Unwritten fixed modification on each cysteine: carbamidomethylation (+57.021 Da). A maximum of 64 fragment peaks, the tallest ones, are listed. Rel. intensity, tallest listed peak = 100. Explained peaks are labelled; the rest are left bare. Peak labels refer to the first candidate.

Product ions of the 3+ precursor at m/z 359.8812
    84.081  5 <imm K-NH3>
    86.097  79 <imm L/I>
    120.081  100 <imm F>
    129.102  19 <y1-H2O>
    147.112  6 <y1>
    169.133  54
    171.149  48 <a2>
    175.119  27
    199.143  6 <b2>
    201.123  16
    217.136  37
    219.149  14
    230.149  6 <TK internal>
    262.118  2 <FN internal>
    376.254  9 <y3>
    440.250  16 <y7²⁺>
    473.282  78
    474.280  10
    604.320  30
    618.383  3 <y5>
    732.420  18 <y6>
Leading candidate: VVFNEITKK 0.99
PTMs: none
Molecular formula: C50H84N12O14
Calculated monoisotopic mass: 1076.6230 Da
Mass error: -1.1 ppm
Matched intensity: 54%
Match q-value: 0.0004
Organism: Pseudomonas putida

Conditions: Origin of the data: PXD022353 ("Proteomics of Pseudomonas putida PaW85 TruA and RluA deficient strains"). The material is from Pseudomonas putida KT2440. Conditions of this sample: strain: PaW85 (KT2440 isogenic); material: whole cells; genotype: truA deletion; medium: M9 glucose + casamino acids; time: mid-log phase. Digestion: trypsin. The experiment used LTQ Orbitrap XL as its mass spectrometer.